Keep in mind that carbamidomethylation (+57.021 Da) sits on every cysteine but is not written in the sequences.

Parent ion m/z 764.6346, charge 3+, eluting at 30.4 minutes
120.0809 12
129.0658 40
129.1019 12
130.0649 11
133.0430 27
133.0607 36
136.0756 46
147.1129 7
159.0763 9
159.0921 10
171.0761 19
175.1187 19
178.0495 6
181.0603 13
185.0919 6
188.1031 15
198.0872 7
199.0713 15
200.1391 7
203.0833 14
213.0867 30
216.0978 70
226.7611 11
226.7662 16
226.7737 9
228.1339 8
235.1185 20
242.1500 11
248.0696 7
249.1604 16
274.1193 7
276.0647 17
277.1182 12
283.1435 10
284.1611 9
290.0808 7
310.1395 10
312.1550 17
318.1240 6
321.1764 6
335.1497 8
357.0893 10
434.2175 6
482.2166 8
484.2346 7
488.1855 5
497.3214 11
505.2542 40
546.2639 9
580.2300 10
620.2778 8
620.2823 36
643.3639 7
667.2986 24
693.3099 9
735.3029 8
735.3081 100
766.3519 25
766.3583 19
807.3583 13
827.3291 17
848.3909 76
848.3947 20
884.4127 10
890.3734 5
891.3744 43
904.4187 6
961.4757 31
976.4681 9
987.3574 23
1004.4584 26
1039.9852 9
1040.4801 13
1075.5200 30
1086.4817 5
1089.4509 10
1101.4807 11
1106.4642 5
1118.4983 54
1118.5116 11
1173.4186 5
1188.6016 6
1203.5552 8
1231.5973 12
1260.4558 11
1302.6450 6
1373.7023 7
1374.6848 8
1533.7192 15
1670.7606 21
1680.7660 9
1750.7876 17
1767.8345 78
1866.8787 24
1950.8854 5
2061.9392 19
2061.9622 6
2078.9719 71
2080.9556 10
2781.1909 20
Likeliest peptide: LQSWVECESGECCGQCRF
How sure: 90%
Mods: only the fixed ones
Molecular formula: C92H138N28O33S4
Theoretical neutral mass: 2290.8864 Da
Mass error: -1.9 ppm
Bond coverage: 7 of 17
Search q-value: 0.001
Labelled peaks:
- 120.0809: imm(F)
- 133.0430: imm(C(cam))
- 159.0921: imm(W)
- 242.1500: b2
- 312.1550: b3-NH3
- 482.2166: y3
- 667.2986: y5
- 827.3291: y6
- 987.3574: y7
- 1173.4186: y9
- 1260.4558: y10

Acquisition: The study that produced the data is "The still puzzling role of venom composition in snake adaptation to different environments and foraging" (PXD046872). The enzyme used for digestion was trypsin. The experiment used Orbitrap Exploris 480 as its mass spectrometer.